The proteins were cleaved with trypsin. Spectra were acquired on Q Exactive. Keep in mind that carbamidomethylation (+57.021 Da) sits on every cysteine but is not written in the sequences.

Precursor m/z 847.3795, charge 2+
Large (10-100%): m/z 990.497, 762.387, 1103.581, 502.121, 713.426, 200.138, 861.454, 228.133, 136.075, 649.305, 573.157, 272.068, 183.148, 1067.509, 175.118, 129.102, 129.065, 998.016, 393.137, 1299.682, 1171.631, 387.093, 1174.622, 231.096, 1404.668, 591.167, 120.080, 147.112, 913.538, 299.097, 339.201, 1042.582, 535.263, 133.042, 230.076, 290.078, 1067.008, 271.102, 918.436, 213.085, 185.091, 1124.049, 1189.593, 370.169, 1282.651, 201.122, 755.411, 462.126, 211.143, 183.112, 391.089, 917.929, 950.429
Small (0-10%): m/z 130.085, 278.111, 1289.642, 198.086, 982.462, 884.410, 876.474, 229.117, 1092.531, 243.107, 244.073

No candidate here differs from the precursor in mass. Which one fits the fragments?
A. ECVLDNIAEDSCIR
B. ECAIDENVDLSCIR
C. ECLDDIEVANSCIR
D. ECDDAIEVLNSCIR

Choice D (ECDDAIEVLNSCIR). Tally of matched b and y ions: 4 for A, 4 for B, 5 for C and 12 for D.

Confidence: 99%
Peak labels:
- 990.497: y8
- 762.387: y6
- 1103.581: y9
- 502.121: b4-H2O
- 200.138: int LN-CO
- 861.454: y7
- 228.133: int LN
- 649.305: y5
- 573.157: b5-H2O
- 272.068: b2-H2O
- 175.118: y1
- 387.093: b3-H2O
- 1174.622: y10
- 1404.668: y12
- 591.167: b5
- 535.263: y4
- 133.042: Imm-C(cam)
- 290.078: b2
- 201.122: int EV-CO
- 462.126: int CDDA
- 391.089: int CDD
- 1289.642: y11
- 229.117: int EV